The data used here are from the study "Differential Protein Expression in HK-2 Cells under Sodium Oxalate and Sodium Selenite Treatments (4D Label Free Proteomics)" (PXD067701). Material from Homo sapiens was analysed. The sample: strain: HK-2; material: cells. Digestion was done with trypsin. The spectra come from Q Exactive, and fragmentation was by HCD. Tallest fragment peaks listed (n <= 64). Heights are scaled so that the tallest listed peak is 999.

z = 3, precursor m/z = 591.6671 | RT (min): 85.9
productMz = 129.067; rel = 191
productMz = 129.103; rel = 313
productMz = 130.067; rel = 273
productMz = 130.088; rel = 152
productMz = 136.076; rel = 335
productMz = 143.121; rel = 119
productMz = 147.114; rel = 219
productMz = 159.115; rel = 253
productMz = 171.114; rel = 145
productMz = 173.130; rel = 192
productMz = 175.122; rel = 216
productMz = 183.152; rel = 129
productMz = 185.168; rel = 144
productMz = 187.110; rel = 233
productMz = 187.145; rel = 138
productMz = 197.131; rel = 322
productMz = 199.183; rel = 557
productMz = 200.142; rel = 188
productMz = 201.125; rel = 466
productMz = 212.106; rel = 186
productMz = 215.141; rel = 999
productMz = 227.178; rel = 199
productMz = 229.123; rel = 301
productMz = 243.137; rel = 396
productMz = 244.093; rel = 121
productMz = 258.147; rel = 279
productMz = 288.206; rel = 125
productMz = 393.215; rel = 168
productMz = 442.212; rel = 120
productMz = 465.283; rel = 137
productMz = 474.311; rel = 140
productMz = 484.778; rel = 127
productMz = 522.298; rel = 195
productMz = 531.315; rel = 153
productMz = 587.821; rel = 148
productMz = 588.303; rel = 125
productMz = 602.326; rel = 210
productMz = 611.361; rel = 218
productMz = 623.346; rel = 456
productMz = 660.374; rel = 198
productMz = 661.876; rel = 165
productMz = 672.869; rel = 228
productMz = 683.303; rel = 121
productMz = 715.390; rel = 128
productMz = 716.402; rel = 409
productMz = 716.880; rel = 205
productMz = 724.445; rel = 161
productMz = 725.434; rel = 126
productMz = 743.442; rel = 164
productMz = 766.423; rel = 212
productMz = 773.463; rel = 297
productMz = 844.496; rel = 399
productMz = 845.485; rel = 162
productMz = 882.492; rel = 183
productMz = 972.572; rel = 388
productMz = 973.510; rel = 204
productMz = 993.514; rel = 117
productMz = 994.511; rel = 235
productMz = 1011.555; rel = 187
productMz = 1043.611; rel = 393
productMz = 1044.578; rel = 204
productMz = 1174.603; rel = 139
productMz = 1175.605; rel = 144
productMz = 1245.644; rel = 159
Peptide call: EIVSVAMAQALEEVRK
Est. probability: 99%
Not ruled out: none
Formula: C76H133N21O25S; Monoisotopic mass: 1771.9502 Da; Error: +16.5 ppm; Share of listed intensity explained: 41%; From protein: Golgin subfamily A member 1 (GOLGA1, Q92805); Taxon: Homo sapiens; Observed mass: 1771.979 Da
Annotation:
productMz = 129.067; rel = 191; assignment = unassigned
productMz = 129.103; rel = 313; assignment = y1-H2O
productMz = 130.067; rel = 273; assignment = unassigned
productMz = 130.088; rel = 152; assignment = y1-NH3
productMz = 136.076; rel = 335; assignment = unassigned
productMz = 143.121; rel = 119; assignment = unassigned
productMz = 147.114; rel = 219; assignment = y1
productMz = 159.115; rel = 253; assignment = unassigned
productMz = 171.114; rel = 145; assignment = unassigned
productMz = 173.130; rel = 192; assignment = unassigned
productMz = 175.122; rel = 216; assignment = unassigned
productMz = 183.152; rel = 129; assignment = unassigned
productMz = 185.168; rel = 144; assignment = unassigned
productMz = 187.110; rel = 233; assignment = unassigned
productMz = 187.145; rel = 138; assignment = unassigned
productMz = 197.131; rel = 322; assignment = unassigned
productMz = 199.183; rel = 557; assignment = unassigned
productMz = 200.142; rel = 188; assignment = unassigned
productMz = 201.125; rel = 466; assignment = unassigned
productMz = 212.106; rel = 186; assignment = unassigned
productMz = 215.141; rel = 999; assignment = a2
productMz = 227.178; rel = 199; assignment = unassigned
productMz = 229.123; rel = 301; assignment = unassigned
productMz = 243.137; rel = 396; assignment = b2
productMz = 244.093; rel = 121; assignment = unassigned
productMz = 258.147; rel = 279; assignment = SVA internal
productMz = 288.206; rel = 125; assignment = unassigned
productMz = 393.215; rel = 168; assignment = unassigned
productMz = 442.212; rel = 120; assignment = unassigned
productMz = 465.283; rel = 137; assignment = unassigned
productMz = 474.311; rel = 140; assignment = unassigned
productMz = 484.778; rel = 127; assignment = unassigned
productMz = 522.298; rel = 195; assignment = y9(2+)
productMz = 531.315; rel = 153; assignment = y4
productMz = 587.821; rel = 148; assignment = y10(2+)
productMz = 588.303; rel = 125; assignment = unassigned
productMz = 602.326; rel = 210; assignment = unassigned
productMz = 611.361; rel = 218; assignment = unassigned
productMz = 623.346; rel = 456; assignment = y11(2+)
productMz = 660.374; rel = 198; assignment = y5
productMz = 661.876; rel = 165; assignment = unassigned
productMz = 672.869; rel = 228; assignment = y12(2+)
productMz = 683.303; rel = 121; assignment = unassigned
productMz = 715.390; rel = 128; assignment = unassigned
productMz = 716.402; rel = 409; assignment = y13(2+)
productMz = 716.880; rel = 205; assignment = unassigned
productMz = 724.445; rel = 161; assignment = unassigned
productMz = 725.434; rel = 126; assignment = unassigned
productMz = 743.442; rel = 164; assignment = unassigned
productMz = 766.423; rel = 212; assignment = unassigned
productMz = 773.463; rel = 297; assignment = y6
productMz = 844.496; rel = 399; assignment = y7
productMz = 845.485; rel = 162; assignment = unassigned
productMz = 882.492; rel = 183; assignment = unassigned
productMz = 972.572; rel = 388; assignment = y8
productMz = 973.510; rel = 204; assignment = unassigned
productMz = 993.514; rel = 117; assignment = unassigned
productMz = 994.511; rel = 235; assignment = unassigned
productMz = 1011.555; rel = 187; assignment = unassigned
productMz = 1043.611; rel = 393; assignment = y9
productMz = 1044.578; rel = 204; assignment = unassigned
productMz = 1174.603; rel = 139; assignment = y10
productMz = 1175.605; rel = 144; assignment = y10 isotope
productMz = 1245.644; rel = 159; assignment = y11